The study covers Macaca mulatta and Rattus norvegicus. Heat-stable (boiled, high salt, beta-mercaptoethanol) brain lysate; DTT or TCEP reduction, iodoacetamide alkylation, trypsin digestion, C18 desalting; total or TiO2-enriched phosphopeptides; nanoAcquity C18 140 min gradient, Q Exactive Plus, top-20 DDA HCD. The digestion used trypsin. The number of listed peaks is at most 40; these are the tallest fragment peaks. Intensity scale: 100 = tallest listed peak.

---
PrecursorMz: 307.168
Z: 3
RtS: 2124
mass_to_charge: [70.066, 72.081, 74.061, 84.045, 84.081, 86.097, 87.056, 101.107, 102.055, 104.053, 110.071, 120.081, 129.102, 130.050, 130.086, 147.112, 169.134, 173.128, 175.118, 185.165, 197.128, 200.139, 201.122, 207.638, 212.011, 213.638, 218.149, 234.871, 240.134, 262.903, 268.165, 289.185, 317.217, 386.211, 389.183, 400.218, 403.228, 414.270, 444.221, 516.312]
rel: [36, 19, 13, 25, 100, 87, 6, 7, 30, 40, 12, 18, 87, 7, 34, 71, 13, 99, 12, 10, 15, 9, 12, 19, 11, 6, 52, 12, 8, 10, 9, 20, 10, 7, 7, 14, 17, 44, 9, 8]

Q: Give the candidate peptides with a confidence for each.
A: MKELEAAK - 0.99

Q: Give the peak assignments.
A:
imm. K-NH3	84.081
y1-H2O	129.102
imm. L/I	86.097
y1	147.112
y2	218.149
imm. M	104.053
y1-NH3	130.086
imm. E	102.055
imm. E-H2O	84.045
y3	289.185
y4-H2O	400.218
y1++	74.061
y2-NH3	201.122
y2-H2O	200.139
y7-NH3++	386.211
imm. K	101.107
b3	389.183

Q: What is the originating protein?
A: Protein kinase C and casein kinase substrate in neurons protein 1 (Pacsin1, Q9Z0W5, Rattus norvegicus), residues 147 to 154 (other genes whose proteins hold it: 1).

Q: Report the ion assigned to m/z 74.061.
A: It is y1++ at m/z 74.061: the last residue (K), charge 2+.

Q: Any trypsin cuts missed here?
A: 1, C-terminal to K2.